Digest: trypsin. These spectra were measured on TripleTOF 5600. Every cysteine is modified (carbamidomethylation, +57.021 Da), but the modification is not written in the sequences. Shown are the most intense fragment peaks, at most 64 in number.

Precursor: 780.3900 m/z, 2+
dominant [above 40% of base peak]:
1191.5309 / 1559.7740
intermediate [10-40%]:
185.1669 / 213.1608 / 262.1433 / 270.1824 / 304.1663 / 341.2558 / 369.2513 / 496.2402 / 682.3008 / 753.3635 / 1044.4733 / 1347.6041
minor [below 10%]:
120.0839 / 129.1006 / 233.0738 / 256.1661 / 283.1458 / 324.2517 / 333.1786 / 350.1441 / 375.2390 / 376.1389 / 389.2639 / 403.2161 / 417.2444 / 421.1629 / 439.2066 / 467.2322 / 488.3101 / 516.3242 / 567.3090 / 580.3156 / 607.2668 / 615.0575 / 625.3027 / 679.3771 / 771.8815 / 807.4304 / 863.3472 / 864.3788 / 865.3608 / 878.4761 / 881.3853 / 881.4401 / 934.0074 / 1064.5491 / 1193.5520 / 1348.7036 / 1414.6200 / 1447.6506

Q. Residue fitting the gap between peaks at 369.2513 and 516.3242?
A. The gap amounts to 147.0729; the matching residue is phenylalanine (F) at residue mass 147.0684.

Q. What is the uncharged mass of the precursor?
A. 1558.765 Da, the result of (m/z minus 1.00728) times 2.

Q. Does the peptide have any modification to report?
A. No, nothing to report.

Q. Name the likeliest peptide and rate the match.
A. IVGVFYQAGEYADK, probability 99%

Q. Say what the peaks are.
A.
  185.1669 a2+
  213.1608 b2+
  256.1661 int VGV
  262.1433 y2+
  270.1824 b3+
  304.1663 int GVF
  333.1786 y3+
  341.2558 a4+
  369.2513 b4+
  467.2322 int GVFY
  496.2402 y4+
  516.3242 b5+
  607.2668 y5-H2O+
  679.3771 b6+
  682.3008 y6+
  771.8815 precursor-NH3++
  807.4304 b7+
  864.3788 y8-NH3+
  878.4761 b8+
  881.3853 y8+
  1044.4733 y9+
  1064.5491 b10+
  1191.5309 y10+
  1347.6041 y12+
  1559.7740 precursor+

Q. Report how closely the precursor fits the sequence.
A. Computed m/z 780.3907, giving -0.8 ppm error.

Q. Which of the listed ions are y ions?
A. y2, y3, y4, y6, y8, y9, y10 and y12.

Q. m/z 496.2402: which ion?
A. m/z: 496.2402 | Ion: y4+ | Description: the last 4 residues (YADK), charge 1+